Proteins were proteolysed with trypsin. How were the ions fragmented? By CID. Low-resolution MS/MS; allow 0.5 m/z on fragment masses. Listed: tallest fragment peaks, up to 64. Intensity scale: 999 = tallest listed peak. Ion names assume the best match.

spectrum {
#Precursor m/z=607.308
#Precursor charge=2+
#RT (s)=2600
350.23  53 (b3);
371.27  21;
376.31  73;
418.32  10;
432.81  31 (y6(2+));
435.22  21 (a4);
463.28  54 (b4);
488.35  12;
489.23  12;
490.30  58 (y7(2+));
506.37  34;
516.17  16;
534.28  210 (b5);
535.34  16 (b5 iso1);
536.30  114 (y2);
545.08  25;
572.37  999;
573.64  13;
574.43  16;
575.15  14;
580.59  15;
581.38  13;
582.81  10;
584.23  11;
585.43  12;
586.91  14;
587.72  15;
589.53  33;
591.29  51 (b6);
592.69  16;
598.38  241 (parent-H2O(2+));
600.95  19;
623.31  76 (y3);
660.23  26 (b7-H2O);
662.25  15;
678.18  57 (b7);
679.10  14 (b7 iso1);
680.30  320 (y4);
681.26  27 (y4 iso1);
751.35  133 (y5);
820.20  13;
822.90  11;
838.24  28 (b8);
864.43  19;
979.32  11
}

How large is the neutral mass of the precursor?
1212.601 Da; that is (m/z − 1.00728) times 2.

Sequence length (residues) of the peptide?
Its length is 9 residues.

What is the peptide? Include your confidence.
AYDLAGSC(cam)K(tmt)
Posterior probability: 99%